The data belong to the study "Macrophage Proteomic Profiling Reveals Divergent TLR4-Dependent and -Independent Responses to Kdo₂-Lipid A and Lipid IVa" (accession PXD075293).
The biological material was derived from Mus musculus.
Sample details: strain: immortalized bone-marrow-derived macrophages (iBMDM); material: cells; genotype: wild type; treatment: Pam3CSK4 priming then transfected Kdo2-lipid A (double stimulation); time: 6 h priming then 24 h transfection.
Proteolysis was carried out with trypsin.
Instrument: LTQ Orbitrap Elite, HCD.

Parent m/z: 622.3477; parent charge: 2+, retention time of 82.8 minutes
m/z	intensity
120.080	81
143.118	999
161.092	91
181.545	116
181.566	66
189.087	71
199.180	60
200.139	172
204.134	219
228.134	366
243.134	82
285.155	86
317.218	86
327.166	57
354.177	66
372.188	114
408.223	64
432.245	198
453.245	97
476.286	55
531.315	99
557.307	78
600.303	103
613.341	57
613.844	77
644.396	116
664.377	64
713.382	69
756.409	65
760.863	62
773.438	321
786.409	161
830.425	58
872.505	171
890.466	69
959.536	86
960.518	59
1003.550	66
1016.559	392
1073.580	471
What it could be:
  [+57.0215]-LGGSVELVDIGK - medium
Matched peaks: 143.118: a1, 1073.580: y11, 1016.559: y10, 228.134: b2, 773.438: y7, 204.134: y2, 432.245: y4, 200.139: a2, 872.505: y8, 644.396: y6, 372.188: b4, 600.303: b6, 531.315: y5, 453.245: b5-18, 285.155: b3, 959.536: y9, 317.218: y3, 243.134: int(EL), 613.844: precursor-18^2+ M+1, 713.382: b7, 354.177: b4-18, 756.409: y7-17, 613.341: precursor-18^2+